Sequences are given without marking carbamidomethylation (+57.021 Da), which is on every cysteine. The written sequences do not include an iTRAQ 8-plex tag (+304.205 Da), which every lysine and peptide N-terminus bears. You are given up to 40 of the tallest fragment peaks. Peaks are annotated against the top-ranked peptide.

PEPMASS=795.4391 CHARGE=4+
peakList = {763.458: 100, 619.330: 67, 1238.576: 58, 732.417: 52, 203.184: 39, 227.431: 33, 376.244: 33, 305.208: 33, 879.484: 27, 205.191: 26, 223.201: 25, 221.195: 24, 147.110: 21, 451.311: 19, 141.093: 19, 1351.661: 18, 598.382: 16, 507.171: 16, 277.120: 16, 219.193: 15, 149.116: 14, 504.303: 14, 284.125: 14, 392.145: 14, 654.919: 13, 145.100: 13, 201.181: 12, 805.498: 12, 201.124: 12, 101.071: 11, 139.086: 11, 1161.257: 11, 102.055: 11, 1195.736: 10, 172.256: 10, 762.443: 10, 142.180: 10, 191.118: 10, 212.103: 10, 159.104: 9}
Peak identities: [(101.071, "imm(Q)"), (102.055, "imm(E)"), (376.244, "b1"), (392.145, "int(FED)"), (451.311, "y1"), (504.303, "b2"), (507.171, "int(FEDD)"), (598.382, "y5(2+)"), (619.330, "b3"), (654.919, "y6(2+)"), (732.417, "b4"), (763.458, "y4"), (805.498, "y9(2+)"), (879.484, "b5"), (1195.736, "y5"), (1238.576, "b8"), (1351.661, "b9")]
ID: AQDIFEDDIFATEAIKPSQK
Chance of being right: 99%
Modified residues: only the fixed ones | Formula: C122[13C]21H228N33[15N]3O44 | Mass error: -1.7 ppm | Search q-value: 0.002

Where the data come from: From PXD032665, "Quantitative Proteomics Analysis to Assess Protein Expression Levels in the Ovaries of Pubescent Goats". The sample material stems from Capra hircus. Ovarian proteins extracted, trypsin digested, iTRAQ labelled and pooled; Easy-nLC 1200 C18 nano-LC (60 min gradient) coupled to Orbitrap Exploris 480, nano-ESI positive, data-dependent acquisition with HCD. Sample details: strain: Anhui white goat; material: ovary; itraq mix: prepubertal and pubertal ovaries. The digesting enzyme was trypsin.